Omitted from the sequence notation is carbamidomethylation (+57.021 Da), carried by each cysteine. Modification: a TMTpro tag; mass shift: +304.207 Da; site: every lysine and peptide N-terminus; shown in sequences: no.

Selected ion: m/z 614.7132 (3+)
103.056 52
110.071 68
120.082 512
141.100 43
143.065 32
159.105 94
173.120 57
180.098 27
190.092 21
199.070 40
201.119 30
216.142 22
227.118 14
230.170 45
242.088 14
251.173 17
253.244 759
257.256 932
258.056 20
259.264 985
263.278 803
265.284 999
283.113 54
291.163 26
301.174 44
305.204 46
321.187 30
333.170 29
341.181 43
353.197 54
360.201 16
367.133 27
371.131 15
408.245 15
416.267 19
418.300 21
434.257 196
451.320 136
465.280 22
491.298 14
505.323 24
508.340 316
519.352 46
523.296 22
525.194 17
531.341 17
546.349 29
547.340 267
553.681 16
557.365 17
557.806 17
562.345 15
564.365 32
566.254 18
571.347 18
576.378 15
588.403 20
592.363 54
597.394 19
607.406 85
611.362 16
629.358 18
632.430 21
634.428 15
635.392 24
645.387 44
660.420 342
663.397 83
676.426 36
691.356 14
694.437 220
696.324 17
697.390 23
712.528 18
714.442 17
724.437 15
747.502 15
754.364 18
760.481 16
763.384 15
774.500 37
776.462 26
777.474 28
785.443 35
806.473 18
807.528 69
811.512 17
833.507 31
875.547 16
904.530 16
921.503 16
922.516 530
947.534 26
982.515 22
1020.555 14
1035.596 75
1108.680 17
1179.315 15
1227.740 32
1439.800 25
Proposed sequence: EIIFDLLSVGK
Assignment confidence: 99%
Mods: only the fixed ones
Chemical formula: C74[13C]14H146N14[15N]4O23
Theoretical neutral mass: 1841.1159 Da
Order taken from the database: F4-D5
Explained peaks:
y1 +K: 451.320
y2 +G: 508.340
y3 +V: 607.406
y4 +S: 694.437
y5 +L: 807.528
b1 +E: 434.257
b2 +I: 547.340
b3 +I: 660.420
b5 +FD: 922.516
b6 +L: 1035.596
y4-H2O: 676.426
a2: 519.352
a3: 632.430
imm. F: 120.082

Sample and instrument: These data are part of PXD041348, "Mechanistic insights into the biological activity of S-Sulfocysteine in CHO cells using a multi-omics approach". Sampled organism(s): Cricetulus griseus. Recorded for this sample: run type: fraction series; strain: CHO-K1 GS; material: cells; extract: tryptic peptides, high pH reversed-phase fraction; fraction: fraction 4. The protein sample was treated with trypsin for digestion. Acquisition instrument: timsTOF Pro.